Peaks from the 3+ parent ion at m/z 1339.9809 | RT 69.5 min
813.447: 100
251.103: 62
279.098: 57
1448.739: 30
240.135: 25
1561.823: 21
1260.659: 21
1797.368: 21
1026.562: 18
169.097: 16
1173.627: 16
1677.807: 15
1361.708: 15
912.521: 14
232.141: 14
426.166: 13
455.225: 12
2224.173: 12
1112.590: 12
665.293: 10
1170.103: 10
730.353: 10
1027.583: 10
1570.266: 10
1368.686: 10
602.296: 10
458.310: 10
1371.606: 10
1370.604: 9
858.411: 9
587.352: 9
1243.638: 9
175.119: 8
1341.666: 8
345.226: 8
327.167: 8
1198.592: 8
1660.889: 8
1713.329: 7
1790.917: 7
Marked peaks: no assignments
Peptide: no reliable match

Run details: The sample under study is from Arabidopsis thaliana. Recorded for this sample: strain: Columbia-0; material: germinating seeds; genotype: wild type; extract: total protein, chloroform/methanol precipitation, tryptic digest. For digestion, trypsin was used. Run on Q Exactive HF, fragmented with HCD.